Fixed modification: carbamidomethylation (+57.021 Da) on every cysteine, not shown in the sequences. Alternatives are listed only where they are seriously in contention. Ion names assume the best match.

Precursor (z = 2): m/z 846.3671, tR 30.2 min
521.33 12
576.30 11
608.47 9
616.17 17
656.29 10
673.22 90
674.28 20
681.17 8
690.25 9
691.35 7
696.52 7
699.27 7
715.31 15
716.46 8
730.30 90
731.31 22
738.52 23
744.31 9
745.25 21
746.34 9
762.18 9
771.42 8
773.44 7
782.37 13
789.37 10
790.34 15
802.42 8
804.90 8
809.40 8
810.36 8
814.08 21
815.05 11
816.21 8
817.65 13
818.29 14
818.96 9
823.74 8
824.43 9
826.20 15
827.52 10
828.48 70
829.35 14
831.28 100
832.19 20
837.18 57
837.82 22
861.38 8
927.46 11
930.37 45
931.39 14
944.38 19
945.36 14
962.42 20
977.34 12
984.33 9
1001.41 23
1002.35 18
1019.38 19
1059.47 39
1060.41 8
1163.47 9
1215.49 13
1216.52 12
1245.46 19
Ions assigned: y5 = 576.30; y6 +P = 673.22; y7 +G = 730.30; y8 +T = 831.28; y9 +V = 930.37; y10 +E = 1059.47; y11 +W = 1245.46; b7 = 762.18; b8 +V = 861.38; b9 +T = 962.42; b10 +G = 1019.38; b6-NH3 = 616.17; b7-H2O = 744.31; b7-NH3 = 745.25; b9-H2O = 944.38; b10-H2O = 1001.41; precursor-H2O(2+) = 837.18; y6+i = 674.28; y7+i = 731.31; b7-NH3+i = 746.34; y8+i = 832.19; y9+i = 931.39; y10+i = 1060.41
Best hit: MGSGNWEVTGPPCGSR (prob. 0.90)
Modified residues: only the fixed ones; Elemental formula: C69H106N22O24S2; Theoretical neutral mass: 1690.7192 Da; Share of listed intensity explained: 57%; Bond coverage: 7 of 15; Precursor neutral mass: 1690.720 Da

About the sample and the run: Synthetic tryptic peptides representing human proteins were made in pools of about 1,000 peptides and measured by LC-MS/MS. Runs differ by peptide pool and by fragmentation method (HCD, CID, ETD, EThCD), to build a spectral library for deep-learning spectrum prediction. Recorded for this sample: run type: standard; material: synthetic tryptic peptide pool. Instrument and fragmentation method: Orbitrap Fusion ETD, CID. Low-resolution MS/MS; allow 0.5 m/z on fragment masses. Sample: chemically synthesised peptides.